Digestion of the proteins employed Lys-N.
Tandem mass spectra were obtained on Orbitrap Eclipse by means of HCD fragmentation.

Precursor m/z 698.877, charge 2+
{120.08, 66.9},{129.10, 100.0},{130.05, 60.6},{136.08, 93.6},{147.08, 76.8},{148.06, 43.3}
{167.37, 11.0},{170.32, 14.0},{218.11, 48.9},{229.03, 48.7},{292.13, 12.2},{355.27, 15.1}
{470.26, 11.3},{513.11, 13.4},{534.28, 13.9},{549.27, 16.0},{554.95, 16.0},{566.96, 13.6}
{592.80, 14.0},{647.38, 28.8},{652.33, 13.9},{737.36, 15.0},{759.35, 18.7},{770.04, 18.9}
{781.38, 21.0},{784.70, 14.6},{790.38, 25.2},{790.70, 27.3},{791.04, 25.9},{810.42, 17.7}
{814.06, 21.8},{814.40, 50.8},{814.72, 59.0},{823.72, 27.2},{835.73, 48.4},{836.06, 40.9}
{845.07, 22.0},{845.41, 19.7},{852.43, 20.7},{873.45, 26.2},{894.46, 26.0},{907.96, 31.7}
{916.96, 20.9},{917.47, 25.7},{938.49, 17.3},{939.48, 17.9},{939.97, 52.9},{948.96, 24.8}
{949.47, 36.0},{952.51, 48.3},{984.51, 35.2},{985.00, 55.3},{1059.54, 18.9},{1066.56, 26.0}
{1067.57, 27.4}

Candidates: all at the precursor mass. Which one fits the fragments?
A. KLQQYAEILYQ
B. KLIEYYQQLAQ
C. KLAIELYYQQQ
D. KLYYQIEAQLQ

KLIEYYQQLAQ, choice B. b and y ions matched in the spectrum: 1 for A, 6 for B, 1 for C and 2 for D.

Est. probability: 99%
Fragment ions:
130.05  y(1)-NH3+
136.08  Imm-Y
147.08  y(1)+
218.11  y(2)+
355.27  b(3)+
647.38  b(5)+
938.49  b(7)+
1066.56  b(8)+